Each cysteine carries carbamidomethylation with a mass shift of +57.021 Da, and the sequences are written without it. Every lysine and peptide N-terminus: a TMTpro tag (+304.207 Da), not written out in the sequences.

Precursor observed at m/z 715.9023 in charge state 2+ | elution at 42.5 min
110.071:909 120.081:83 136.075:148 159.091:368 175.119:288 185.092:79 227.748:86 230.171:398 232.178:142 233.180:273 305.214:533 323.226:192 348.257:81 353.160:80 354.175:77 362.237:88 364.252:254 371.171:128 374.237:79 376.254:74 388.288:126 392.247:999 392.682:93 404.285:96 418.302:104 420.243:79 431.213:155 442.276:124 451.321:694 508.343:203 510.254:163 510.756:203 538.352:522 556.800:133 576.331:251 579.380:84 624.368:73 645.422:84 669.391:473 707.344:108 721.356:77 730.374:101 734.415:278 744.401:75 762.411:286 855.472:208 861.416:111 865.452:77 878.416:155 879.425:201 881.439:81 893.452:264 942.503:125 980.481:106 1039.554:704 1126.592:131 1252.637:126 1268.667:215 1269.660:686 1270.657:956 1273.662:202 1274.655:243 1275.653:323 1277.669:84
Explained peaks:
m/z 451.321: y1+
m/z 538.352: y2+
m/z 669.391: y3+
m/z 855.472: y4+
m/z 942.503: y5+
m/z 1039.554: y6+
m/z 392.247: b1+
m/z 576.331: b3+
m/z 762.411: b4+
m/z 893.452: b5+
m/z 980.481: b6+
m/z 744.401: b4-H2O+
m/z 364.252: a1+
m/z 734.415: a4+
m/z 865.452: a5+
m/z 353.160: internal PSW-H2O
m/z 371.171: internal PSW
m/z 159.091: immonium W
m/z 305.214: tag ion
Proposed sequence: SPSWMSK (near certain, 99%)
Formula: C52[13C]14H105N11[15N]4O17S
Backbone bonds with an ion: 6 of 6
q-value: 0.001
Protein: Protein phosphatase Slingshot homolog 1 (SSH1, Q8WYL5)
Residues: 1042-1048
Precursor neutral mass: 1429.790 Da
Order not fixed by the main ion series: none

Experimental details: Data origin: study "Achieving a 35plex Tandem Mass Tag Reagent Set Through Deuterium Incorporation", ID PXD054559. Derived from Homo sapiens. Sample details: material: cells. The protease here was trypsin. Precursor fragmentation: HCD.